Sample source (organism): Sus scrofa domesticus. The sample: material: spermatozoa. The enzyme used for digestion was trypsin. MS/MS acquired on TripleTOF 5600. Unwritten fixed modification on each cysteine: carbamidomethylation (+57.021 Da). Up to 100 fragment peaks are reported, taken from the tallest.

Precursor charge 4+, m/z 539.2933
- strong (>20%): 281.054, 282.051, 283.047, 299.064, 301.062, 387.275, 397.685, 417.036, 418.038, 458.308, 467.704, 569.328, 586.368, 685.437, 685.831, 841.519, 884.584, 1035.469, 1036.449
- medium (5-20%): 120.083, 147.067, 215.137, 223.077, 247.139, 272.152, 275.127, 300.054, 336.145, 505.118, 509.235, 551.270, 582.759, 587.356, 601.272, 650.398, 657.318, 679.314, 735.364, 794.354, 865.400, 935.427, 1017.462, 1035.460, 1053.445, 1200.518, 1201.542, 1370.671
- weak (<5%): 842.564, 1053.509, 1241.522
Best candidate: HHYIQDASTFIGVVQAIVR
Confidence in the match: near certain
PTMs: none; Elemental formula: C98H152N28O27; Monoisotopic mass: 2153.1382 Da; Precursor mass error: +2.7 ppm; Cleavages seen: 10 of 18; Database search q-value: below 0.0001; Order taken from the database: Y3-I4, Q5-D6, S8-I11, I17-R19
Explained peaks: 120.08 -> Imm-F, 275.13 -> b2, 387.28 -> y3, 397.69 -> b6++, 458.31 -> y4, 467.70 -> b8-H2O++, 551.27 -> b4, 586.37 -> y5, 657.32 -> b11++, 685.44 -> y6, 685.83 -> b12++, 735.36 -> b13++, 794.35 -> b6, 841.52 -> y8, 865.40 -> b7, 1035.46 -> b9-H2O, 1036.45 -> b9-NH3, 1370.67 -> b12